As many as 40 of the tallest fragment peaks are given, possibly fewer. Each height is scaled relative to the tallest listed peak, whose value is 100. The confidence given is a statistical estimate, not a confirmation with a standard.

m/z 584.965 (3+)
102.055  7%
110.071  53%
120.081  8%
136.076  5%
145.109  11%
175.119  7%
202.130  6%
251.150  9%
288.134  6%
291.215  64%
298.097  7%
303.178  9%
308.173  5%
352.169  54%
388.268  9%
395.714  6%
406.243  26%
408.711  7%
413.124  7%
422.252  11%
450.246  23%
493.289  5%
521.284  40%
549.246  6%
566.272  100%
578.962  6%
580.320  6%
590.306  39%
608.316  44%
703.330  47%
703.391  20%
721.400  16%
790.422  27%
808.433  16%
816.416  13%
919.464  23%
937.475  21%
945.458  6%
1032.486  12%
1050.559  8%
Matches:
1) [+144.1021]-GTFASLSELHC[+57.0215]DK[+144.1021]	0.99
Modifications: an iTRAQ 4-plex tag on the N-terminus, carbamidomethylation on C11 and an iTRAQ 4-plex tag on K13; Molecular formula: C70[13C]6H121N19[15N]2O24S; Theoretical neutral mass: 1751.8756 Da; Share of listed intensity explained: 95%; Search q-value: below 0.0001; Neutral mass: 1751.873 Da
Peak labels:
102.055  7% <Imm-E>
110.071  53% <Imm-H>
120.081  8% <Imm-F>
136.076  5% <?>
145.109  11% <cleaved tag>
175.119  7% <?>
202.130  6% <b1>
251.150  9% <internal LH>
288.134  6% <?>
291.215  64% <y1>
298.097  7% <internal HC[+57.0215]>
303.178  9% <b2>
308.173  5% <?>
352.169  54% <y4(2+)>
388.268  9% <?>
395.714  6% <?>
406.243  26% <y2>
408.711  7% <y5(2+)>
413.124  7% <internal HC[+57.0215]D>
422.252  11% <a3>
450.246  23% <b3>
493.289  5% <a4>
521.284  40% <b4>
549.246  6% <y3-NH3>
566.272  100% <y3>
578.962  6% <p-H2O(3+)>
580.320  6% <a5>
590.306  39% <b5-H2O>
608.316  44% <b5>
703.330  47% <y4>
703.391  20% <b6-H2O>
721.400  16% <b6>
790.422  27% <b7-H2O>
808.433  16% <b7>
816.416  13% <y5>
919.464  23% <b8-H2O>
937.475  21% <b8>
945.458  6% <y6>
1032.486  12% <y7>
1050.559  8% <b9>

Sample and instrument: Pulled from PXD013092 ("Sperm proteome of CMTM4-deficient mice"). The sample under study is from Mus musculus. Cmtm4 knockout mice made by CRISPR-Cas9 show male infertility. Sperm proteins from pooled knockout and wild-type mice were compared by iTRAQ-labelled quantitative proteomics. Proteins were digested with trypsin. Measured on Q Exactive.